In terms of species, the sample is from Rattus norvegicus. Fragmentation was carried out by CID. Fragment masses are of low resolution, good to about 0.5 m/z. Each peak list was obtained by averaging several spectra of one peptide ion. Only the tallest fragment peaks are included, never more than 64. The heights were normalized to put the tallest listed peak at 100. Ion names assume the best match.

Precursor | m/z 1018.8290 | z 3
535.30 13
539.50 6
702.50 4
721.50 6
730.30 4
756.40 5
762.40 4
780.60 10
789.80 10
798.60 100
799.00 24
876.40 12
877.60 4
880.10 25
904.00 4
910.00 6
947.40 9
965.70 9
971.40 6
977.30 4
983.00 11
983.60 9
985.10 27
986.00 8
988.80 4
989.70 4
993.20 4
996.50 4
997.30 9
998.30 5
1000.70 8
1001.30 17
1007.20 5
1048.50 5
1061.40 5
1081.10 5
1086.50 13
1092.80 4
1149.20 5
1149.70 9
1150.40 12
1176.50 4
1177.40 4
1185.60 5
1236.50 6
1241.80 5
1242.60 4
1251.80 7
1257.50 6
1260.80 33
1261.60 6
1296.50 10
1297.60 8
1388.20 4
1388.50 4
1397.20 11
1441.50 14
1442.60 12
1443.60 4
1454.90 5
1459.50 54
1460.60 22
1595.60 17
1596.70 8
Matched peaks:
y4	535.30
y6 +NI	762.40
y7 +N	876.40
y8 +A	947.40
y9 +T	1048.50
y10 +T	1149.70
y11 +S	1236.50
y14 +PDF	1595.60
y14 2+	798.60
y15 2+ +Y	880.10
y17 2+ +PL	985.10
y20 2+ +NTD	1150.40
y21 2+ +A	1185.60
b7	756.40
b9 +NT	971.40
b10 +D	1086.50
b12 +PL	1296.50
b13 +Y	1459.50
b13 2+	730.30
b16 2+ +PDF	910.00
b23 2+	1260.80
b25 2+ +C(cam)I	1397.20
b26 2+ +D	1454.90
b13-H2O 2+	721.50
b20-H2O 2+	1081.10
b25-H2O 2+	1388.20
y14-NH3 2+ or y14-H2O 2+	789.80
y7 iso1	877.60
b12 iso1	1297.60
b13 iso1	1460.60
y14 iso1	1596.70
Plausible peptides:
  TQTLQLANTDPLYPDFSTTANNIC(cam)IDK, 99%
Mods: carbamidomethylation on C24 | Intensity explained: 66% | Order taken from the database: T1-L6, N8-T9, P11-L12, P14-F16, N22-I23, C24-I25